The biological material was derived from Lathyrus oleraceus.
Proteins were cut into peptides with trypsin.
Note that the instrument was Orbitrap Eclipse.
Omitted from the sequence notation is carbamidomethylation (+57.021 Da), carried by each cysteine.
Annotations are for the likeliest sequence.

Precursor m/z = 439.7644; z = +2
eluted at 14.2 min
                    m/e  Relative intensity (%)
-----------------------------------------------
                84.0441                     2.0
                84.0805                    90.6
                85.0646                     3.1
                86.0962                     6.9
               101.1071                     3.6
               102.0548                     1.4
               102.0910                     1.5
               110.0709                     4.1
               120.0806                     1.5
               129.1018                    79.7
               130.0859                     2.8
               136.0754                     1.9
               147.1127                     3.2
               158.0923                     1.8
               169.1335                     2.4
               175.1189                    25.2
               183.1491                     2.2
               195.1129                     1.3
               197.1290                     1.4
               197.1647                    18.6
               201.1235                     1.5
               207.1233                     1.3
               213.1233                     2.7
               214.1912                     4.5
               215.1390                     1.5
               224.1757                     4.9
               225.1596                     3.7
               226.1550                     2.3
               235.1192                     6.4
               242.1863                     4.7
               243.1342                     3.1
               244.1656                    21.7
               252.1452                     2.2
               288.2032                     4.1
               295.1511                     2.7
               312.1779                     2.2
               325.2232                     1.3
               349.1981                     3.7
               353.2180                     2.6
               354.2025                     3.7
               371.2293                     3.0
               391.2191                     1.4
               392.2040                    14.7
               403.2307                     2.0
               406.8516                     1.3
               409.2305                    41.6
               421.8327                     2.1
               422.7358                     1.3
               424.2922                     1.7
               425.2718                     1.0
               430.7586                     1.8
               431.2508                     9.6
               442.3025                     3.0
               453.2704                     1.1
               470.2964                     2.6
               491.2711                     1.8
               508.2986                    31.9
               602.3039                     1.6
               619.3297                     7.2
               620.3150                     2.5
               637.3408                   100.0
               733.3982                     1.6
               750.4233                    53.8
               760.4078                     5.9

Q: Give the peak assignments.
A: y1 +R 175.12; y2 +H 312.18; y3 +P 409.23; y4 +V 508.30; y5 +E 637.34; y6 +I 750.42; b2 +KI 242.19; b3 +E 371.23; b4 +V 470.30; y1-NH3 158.09; y2-NH3 295.15; y3-H2O 391.22; y3-NH3 392.20; y4-NH3 491.27; y5-H2O 619.33; y5-NH3 620.32; y6-NH3 733.40; b2-H2O 224.18; b2-NH3 225.16; b3-H2O 353.22; b3-NH3 354.20; b4-NH3 453.27; a1 101.11; a2 214.19; a4 442.30; precursor-H2O 2+ 430.76; precursor-NH3 2+ 431.25; VP-CO internal 169.13; VP internal 197.13; PH-CO internal 207.12; IE-CO internal 215.14; PH internal 235.12; IE internal 243.13; imm E-H2O 84.04; imm K-NH3 84.08; imm L/I 86.10; imm E 102.05; imm H 110.07

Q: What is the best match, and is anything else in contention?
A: KIEVPHR (prob. 99%)

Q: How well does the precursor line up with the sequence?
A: Calculated m/z 439.7640 implies an error of +1.0 ppm.

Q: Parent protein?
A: Rho termination factor-like N-terminal domain-containing protein (KIW84_061499, A0A9D5A4I8, Pisum sativum), residues 156 to 162 (other genes whose proteins hold it: 1).

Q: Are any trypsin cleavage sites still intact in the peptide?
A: 1 found, after K1.